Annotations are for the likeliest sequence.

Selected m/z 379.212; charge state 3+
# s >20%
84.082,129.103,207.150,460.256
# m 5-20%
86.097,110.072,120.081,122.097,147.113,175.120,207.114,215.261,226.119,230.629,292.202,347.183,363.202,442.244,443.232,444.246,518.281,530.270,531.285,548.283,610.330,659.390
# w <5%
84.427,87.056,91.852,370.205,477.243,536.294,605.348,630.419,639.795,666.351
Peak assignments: 175.120 y1, 460.256 y4, 230.629 y4(2+), 531.285 y5, 659.390 y6, 363.202 b3, 477.243 b4, 605.348 b5, 442.244 y4-18, 443.232 y4-17, 84.082 immonium K-17, 87.056 immonium N, 120.081 immonium F
Putative peptide: KSFNKAPTSR [almost certain]
Modified residues: none | Molecular formula: C49H82N16O15 | Calculated mass: 1134.6146 Da | Intensity explained: 50% | Bonds covered: 5 of 9 | From protein: Uncharacterized protein (PF3D7_0210900, O96191) | Location: 151-160

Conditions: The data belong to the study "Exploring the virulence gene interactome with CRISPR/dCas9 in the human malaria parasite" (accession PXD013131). Source organism: Plasmodium falciparum 3D7. Sample details: strain: 3D7. The protease used was trypsin. Tandem mass spectra were obtained on Q Exactive HF-X by means of HCD fragmentation.